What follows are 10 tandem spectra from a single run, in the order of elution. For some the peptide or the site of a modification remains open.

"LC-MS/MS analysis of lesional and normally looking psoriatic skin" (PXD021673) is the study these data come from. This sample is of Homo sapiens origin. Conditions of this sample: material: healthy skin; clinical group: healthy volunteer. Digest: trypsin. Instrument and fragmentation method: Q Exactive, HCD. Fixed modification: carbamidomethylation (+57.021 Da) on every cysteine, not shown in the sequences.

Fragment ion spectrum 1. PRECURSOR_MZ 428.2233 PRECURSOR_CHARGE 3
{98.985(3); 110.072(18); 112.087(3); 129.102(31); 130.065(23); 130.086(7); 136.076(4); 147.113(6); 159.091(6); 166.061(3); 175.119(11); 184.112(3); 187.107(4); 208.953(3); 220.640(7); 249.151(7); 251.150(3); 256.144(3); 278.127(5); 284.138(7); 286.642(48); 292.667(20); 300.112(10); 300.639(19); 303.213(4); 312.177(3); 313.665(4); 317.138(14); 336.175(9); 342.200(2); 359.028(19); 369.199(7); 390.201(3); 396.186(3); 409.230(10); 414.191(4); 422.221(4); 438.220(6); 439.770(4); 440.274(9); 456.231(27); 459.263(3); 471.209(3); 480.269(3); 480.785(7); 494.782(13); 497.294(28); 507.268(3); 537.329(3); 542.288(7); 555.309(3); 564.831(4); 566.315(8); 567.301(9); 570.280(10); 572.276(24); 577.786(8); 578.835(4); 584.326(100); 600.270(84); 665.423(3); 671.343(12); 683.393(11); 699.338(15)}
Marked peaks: 147.113 y1 +K | 303.213 y2 +R | 440.274 y3 +H | 220.640 y3²⁺ | 497.294 y4 +G | 249.151 y4²⁺ | 584.326 y5 +S | 292.667 y5²⁺ | 683.393 y6 +V | 342.200 y6²⁺ | 317.138 b2 +CR | 414.191 b3 +P | 600.270 b4 +W | 300.639 b4²⁺ | 699.338 b5 +V | 129.102 y1-H2O | 130.086 y1-NH3 | 480.269 y4-NH3 | 566.315 y5-H2O | 567.301 y5-NH3 | 300.112 b2-NH3 | 572.276 a4 | 671.343 a5 | 422.221 prec-H2O³⁺ | 187.107 int. VS | 256.144 int. PW-CO | 284.138 int. PW | 438.220 int. SGHR | 110.072 imm(H) | 112.087 imm(R-NH3) | 159.091 imm(W)
Putative peptide: CRPWVSGHRK, probability 0.99
Mods: only the fixed ones | Mass error: -2.5 ppm | Intensity explained: 65% | Protein match: Coagulation factor XIII A chain (F13A1, P00488) | Peptide ends: one end was not made by the enzyme

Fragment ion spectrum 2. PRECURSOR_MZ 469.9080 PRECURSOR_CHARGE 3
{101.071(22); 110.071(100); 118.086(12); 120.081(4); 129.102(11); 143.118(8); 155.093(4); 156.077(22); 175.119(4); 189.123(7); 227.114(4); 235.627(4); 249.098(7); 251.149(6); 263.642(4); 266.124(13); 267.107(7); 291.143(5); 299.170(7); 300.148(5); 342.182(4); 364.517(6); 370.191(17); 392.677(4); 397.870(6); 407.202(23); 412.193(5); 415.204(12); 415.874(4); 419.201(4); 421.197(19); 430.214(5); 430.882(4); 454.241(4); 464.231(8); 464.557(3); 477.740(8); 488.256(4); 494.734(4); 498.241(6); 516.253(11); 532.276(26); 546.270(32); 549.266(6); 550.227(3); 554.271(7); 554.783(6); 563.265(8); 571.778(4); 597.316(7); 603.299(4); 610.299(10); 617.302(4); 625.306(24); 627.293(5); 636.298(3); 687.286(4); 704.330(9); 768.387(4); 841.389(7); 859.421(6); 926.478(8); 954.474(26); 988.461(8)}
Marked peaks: 118.086 y1 +V | 189.123 y2 +A | 454.241 y4 +HQ | 415.204 b4 | 516.253 b5 +T | 617.302 b6 +T | 704.330 b7 +S | 841.389 b8 +H | 421.197 b8²⁺ | 954.474 b9 +L | 477.740 b9²⁺ | 546.270 b10²⁺ +H | 610.299 b11²⁺ +Q | 299.170 y3-H2O | 488.256 y9-H2O²⁺ | 498.241 b5-H2O | 300.148 b6-H2O²⁺ | 412.193 b8-H2O²⁺ | 926.478 a9 | 464.231 prec-NH3³⁺ | 251.149 int. HL | 266.124 int. HQ | 101.071 imm(Q) | 110.071 imm(H)
Putative peptide: RGSNTTSHLHQAV, probability 0.99
Mods: none | Mass error: +0.5 ppm | Intensity explained: 54% | Protein match: Cytochrome b-c1 complex subunit 2, mitochondrial (UQCRC2, P22695) | Peptide ends: one end was not made by the enzyme

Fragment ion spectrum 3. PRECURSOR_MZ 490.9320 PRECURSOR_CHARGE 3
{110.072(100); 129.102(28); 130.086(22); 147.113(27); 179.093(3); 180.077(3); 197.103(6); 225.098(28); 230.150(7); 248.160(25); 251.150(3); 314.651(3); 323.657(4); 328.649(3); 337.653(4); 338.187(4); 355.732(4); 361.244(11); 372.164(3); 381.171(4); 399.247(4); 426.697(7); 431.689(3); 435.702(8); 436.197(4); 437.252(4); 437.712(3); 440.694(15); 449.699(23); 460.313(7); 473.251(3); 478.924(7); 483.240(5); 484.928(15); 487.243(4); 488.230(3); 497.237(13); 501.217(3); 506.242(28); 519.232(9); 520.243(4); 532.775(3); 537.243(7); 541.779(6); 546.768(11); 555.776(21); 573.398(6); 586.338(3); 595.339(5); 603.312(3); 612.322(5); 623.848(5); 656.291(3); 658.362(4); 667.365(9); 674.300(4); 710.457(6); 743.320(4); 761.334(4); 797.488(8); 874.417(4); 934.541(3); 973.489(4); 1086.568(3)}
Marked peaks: 147.113 y1 +K | 248.160 y2 +T | 361.244 y3 +L | 460.313 y4 +V | 573.398 y5 +L | 710.457 y6 +H | 355.732 y6²⁺ | 797.488 y7 +S | 399.247 y7²⁺ | 934.541 y8 +H | 595.339 y11²⁺ +PGT | 623.848 y12²⁺ +G | 667.365 y13²⁺ +S | 225.098 b2 +HS | 436.197 b5 +GPG | 537.243 b6 +T | 674.300 b7 +H | 337.653 b7²⁺ | 761.334 b8 +S | 381.171 b8²⁺ | 449.699 b9²⁺ +H | 506.242 b10²⁺ +L | 555.776 b11²⁺ +V | 612.322 b12²⁺ +L | 129.102 y1-H2O | 130.086 y1-NH3 | 230.150 y2-H2O | 586.338 y11-H2O²⁺ | 658.362 y13-H2O²⁺ | 519.232 b6-H2O | 656.291 b7-H2O | 328.649 b7-H2O²⁺ | 743.320 b8-H2O | 372.164 b8-H2O²⁺ | 440.694 b9-H2O²⁺ | 497.237 b10-H2O²⁺ | 546.768 b11-H2O²⁺ | 603.312 b12-H2O²⁺ | 197.103 a2 | 484.928 prec-H2O³⁺ | 251.150 int. HL | 437.252 int. SHLV | 110.072 imm(H)
Putative peptide: HSGPGTHSHLVLTK, probability 0.99
Mods: none | Mass error: +0.2 ppm | Intensity explained: 85% | Protein match: Olfactomedin-like protein 1 (OLFML1, Q6UWY5) | Peptide ends: one end was not made by the enzyme

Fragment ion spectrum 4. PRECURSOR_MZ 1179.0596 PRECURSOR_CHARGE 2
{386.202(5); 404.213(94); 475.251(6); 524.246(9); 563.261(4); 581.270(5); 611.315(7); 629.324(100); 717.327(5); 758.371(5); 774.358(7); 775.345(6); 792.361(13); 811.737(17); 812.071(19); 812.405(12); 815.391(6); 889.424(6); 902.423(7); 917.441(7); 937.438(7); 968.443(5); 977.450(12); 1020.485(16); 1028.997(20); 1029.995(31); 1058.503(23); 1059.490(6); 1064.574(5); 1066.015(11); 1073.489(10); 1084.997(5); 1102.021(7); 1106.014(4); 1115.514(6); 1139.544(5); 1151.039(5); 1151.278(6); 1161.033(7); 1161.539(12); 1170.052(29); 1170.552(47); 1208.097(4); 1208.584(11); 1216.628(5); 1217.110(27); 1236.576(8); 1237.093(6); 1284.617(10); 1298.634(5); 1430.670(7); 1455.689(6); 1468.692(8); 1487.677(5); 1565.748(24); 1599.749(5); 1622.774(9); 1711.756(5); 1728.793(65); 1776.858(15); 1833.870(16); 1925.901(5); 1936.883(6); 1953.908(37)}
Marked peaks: 404.213 y4 | 475.251 y5 +A | 629.324 y7 +PG | 758.371 y8 +E | 815.391 y9 +G | 902.423 y10 +S | 1073.489 y12 +GN | 1298.634 y14 +PK | 1468.692 y16 +P(ox)G | 1565.748 y17 +P | 1622.774 y18 +G | 1776.858 y20 +PG | 1833.870 y21 +G | 917.441 y21²⁺ | 1029.995 y23²⁺ +PQ | 1058.503 y24²⁺ +G | 1102.021 y25²⁺ +S | 524.246 b6 | 581.270 b7 +G | 792.361 b10 +PGG | 889.424 b11 +P | 1059.490 b13 +P(ox)G | 1284.617 b15 +PK | 1455.689 b17 +GN | 1599.749 b19 +SG | 1728.793 b20 +E | 1953.908 b23 +PGA | 977.450 b23²⁺ | 1106.014 b26²⁺ +P(ox)GS | 386.202 y4-H2O | 611.315 y7-H2O | 563.261 b7-H2O | 717.327 b9-H2O | 774.358 b10-H2O | 775.345 b10-NH3 | 1711.756 b20-NH3 | 1936.883 b23-NH3 | 968.443 b23-H2O²⁺ | 1925.901 a23 | 1170.052 prec-H2O²⁺ | 1170.552 prec-NH3²⁺
Putative peptide: GPSGPQGPGGPP(ox)GPKGNSGEPGAP(ox)GSK, probability 0.70

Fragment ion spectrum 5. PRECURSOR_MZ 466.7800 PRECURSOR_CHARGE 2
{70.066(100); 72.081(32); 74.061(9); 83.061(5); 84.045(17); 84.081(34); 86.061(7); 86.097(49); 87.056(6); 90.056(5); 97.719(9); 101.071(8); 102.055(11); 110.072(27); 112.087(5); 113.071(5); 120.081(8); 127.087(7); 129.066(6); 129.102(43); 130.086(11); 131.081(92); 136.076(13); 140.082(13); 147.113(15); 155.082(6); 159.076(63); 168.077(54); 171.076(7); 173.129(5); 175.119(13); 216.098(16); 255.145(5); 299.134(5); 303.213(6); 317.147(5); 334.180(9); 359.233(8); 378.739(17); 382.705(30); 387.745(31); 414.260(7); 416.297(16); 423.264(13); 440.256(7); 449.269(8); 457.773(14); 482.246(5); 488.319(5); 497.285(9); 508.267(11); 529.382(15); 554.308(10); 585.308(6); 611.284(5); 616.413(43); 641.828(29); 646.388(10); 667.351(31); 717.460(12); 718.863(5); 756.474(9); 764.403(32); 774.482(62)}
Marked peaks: 147.113 y1 +K | 303.213 y2 +R | 416.297 y3 +L | 529.382 y4 +I | 616.413 y5 +S | 717.460 y6 +T | 359.233 y6²⁺ | 774.482 y7 +G | 387.745 y7²⁺ | 423.264 y8²⁺ +A | 159.076 b2 +SA | 216.098 b3 +G | 317.147 b4 +T | 129.102 y1-H2O | 130.086 y1-NH3 | 756.474 y7-H2O | 378.739 y7-H2O²⁺ | 414.260 y8-H2O²⁺ | 299.134 b4-H2O | 131.081 a2 | 457.773 prec-H2O²⁺ | 101.071 int. AG-CO | 129.066 int. AG | 74.061 imm(T) | 84.081 imm(K-NH3) | 86.097 imm(L/I) | 112.087 imm(R-NH3)
Putative peptide: SAGTSILRK, probability 0.99
Mods: none | Mass error: +0.4 ppm | Intensity explained: 52% | Protein match: Keratin, type II cytoskeletal 79 (KRT79, Q5XKE5) | Peptide ends: one end was not made by the enzyme

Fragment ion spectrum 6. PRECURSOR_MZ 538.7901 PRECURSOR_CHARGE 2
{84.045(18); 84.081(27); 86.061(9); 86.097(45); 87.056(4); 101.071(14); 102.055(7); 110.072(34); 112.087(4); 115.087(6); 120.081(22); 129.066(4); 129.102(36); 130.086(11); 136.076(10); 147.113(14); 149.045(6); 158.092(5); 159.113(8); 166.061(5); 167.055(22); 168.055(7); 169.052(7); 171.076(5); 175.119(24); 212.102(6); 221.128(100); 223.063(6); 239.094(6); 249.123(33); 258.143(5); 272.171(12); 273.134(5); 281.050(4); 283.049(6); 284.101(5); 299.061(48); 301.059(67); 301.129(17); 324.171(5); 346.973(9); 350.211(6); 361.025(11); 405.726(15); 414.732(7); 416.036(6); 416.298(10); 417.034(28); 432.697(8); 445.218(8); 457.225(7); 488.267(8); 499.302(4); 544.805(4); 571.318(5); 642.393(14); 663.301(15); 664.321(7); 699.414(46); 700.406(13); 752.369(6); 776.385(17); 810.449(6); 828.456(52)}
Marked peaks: 147.113 y1 +K | 416.298 y3 +IR | 642.393 y5 +PE | 699.414 y6 +G | 350.211 y6²⁺ | 828.456 y7 +E | 414.732 y7²⁺ | 488.267 y8²⁺ +F | 249.123 b2 +TF | 129.102 y1-H2O | 130.086 y1-NH3 | 810.449 y7-H2O | 405.726 y7-H2O²⁺ | 457.225 b8-NH3²⁺ | 221.128 a2 | 84.045 imm(E-H2O) | 84.081 imm(K-NH3) | 86.097 imm(L/I) | 102.055 imm(E) | 112.087 imm(R-NH3) | 120.081 imm(F)
Putative peptide: TFEGPEIRK, probability 0.99
Mods: none | Mass error: -0.5 ppm | Intensity explained: 49% | Protein match: Collagen alpha-1(XIV) chain (COL14A1, Q05707) | Peptide ends: one end was not made by the enzyme

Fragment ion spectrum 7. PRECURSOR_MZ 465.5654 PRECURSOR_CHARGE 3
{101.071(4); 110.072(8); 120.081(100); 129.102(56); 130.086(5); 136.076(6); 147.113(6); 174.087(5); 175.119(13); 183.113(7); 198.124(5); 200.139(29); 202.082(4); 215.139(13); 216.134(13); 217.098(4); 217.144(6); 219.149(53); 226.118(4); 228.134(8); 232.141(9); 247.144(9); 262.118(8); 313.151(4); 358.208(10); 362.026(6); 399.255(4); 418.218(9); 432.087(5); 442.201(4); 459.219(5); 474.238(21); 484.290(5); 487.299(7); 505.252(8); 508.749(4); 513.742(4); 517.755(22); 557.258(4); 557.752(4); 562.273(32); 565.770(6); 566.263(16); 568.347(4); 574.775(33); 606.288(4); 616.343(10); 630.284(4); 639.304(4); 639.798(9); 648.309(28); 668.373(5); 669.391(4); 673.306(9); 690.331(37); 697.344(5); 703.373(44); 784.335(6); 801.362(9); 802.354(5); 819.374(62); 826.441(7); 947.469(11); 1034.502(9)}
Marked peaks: 175.119 y1 +R | 232.141 y2 +G | 418.218 y3 +W | 505.252 y4 +S | 562.273 y5 +G | 690.331 y6 +Q | 819.374 y7 +E | 947.469 y8 +K | 474.238 y8²⁺ | 1034.502 y9 +S | 517.755 y9²⁺ | 574.775 y10²⁺ +N | 648.309 y11²⁺ +F | 247.144 b2 +VF | 673.306 y6-NH3 | 801.362 y7-H2O | 802.354 y7-NH3 | 508.749 y9-H2O²⁺ | 565.770 y10-H2O²⁺ | 566.263 y10-NH3²⁺ | 639.304 y11-H2O²⁺ | 639.798 y11-NH3²⁺ | 219.149 a2 | 174.087 int. NS-CO | 198.124 int. SK-H2O | 202.082 int. NS | 216.134 int. SK | 262.118 int. FN | 459.219 int. NSKE | 101.071 imm(Q) | 120.081 imm(F)
Putative peptide: VFNSKEQGSWGR, probability 0.99
Mods: none | Mass error: +0.4 ppm | Intensity explained: 65% | Protein match: Galectin-7 (LGALS7, P47929) | Peptide ends: one end was not made by the enzyme

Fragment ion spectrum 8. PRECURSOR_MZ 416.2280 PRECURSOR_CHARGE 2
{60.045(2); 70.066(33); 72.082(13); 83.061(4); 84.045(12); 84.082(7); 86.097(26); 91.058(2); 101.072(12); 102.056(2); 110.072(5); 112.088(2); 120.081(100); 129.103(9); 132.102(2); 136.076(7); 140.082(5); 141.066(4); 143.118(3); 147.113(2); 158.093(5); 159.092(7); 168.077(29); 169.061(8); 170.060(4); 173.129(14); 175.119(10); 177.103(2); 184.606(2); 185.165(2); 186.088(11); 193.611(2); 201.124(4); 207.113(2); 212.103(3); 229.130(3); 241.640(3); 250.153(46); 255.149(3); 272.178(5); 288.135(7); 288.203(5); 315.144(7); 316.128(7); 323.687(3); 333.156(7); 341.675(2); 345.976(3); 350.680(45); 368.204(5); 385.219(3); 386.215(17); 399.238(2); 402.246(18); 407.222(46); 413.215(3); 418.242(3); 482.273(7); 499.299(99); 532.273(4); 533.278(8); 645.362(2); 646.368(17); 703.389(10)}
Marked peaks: 132.102 y1 +I | 288.203 y2 +R | 402.246 y3 +N | 499.299 y4 +P | 250.153 y4²⁺ | 646.368 y5 +F | 323.687 y5²⁺ | 703.389 y6 +G | 186.088 b2 +QG | 333.156 b3 +F | 350.680 b6²⁺ +PNR | 385.219 y3-NH3 | 482.273 y4-NH3 | 241.640 y4-NH3²⁺ | 168.077 b2-H2O | 169.061 b2-NH3 | 315.144 b3-H2O | 316.128 b3-NH3 | 341.675 b6-H2O²⁺ | 101.072 a1 | 158.093 a2 | 407.222 prec-H2O²⁺ | 212.103 int. PN | 368.204 int. PNR | 70.066 imm(P) | 84.045 imm(Q-NH3) | 86.097 imm(L/I) | 112.088 imm(R-NH3) | 120.081 imm(F)
Putative peptide: QGFPNRI, probability 0.99
Mods: none | Mass error: +1.9 ppm | Intensity explained: 77% | Peptide ends: one end was not made by the enzyme

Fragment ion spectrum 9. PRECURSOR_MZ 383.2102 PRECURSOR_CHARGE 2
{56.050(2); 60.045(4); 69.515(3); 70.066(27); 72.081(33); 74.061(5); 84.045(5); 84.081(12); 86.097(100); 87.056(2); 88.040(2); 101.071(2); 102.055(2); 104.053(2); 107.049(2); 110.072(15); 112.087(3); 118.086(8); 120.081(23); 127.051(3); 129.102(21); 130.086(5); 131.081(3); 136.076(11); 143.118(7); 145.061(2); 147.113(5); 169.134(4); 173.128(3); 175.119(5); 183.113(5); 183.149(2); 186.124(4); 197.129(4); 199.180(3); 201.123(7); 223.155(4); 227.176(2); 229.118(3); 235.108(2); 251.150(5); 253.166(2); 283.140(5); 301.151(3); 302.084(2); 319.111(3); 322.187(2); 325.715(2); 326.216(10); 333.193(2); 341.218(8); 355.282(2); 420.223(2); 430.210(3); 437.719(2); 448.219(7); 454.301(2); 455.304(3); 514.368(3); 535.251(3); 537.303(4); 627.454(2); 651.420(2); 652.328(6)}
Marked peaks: none made
Putative peptide: unassigned

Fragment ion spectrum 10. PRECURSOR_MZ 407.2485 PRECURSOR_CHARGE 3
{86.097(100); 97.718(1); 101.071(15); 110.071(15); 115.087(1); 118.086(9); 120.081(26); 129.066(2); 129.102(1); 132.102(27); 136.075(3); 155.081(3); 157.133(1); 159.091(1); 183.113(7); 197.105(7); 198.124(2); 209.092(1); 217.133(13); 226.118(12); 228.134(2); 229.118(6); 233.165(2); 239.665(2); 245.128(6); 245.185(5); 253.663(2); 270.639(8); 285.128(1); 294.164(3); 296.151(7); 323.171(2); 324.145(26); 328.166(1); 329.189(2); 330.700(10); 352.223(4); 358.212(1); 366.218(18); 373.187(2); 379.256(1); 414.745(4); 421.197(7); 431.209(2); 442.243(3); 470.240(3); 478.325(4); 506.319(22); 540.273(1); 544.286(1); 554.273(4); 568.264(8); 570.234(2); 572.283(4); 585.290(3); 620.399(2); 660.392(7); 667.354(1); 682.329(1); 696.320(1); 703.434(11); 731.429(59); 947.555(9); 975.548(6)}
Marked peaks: 132.102 y1 +L | 245.185 y2 +L | 294.164 b2 +RH | 506.319 b4 +LV | 253.663 b4²⁺ | 660.392 b6 +PG | 330.700 b6²⁺ | 731.429 b7 +A | 366.218 b7²⁺ | 414.745 b8²⁺ +P | 975.548 b9 +F | 379.256 a3 | 478.325 a4 | 703.434 a7 | 947.555 a9 | 101.071 int. GA-CO | 129.066 int. GA | 155.081 int. PG | 217.133 int. PF-CO | 226.118 int. PGA | 245.128 int. PF | 323.171 int. PGAP | 358.212 int. PFL | 373.187 int. GAPF | 470.240 int. PGAPF | 86.097 imm(L/I) | 110.071 imm(H) | 120.081 imm(F)
Putative peptide: RHLVPGAPFLL, probability 0.99
Mods: none | Mass error: -0.0 ppm | Intensity explained: 74% | Peptide ends: one end was not made by the enzyme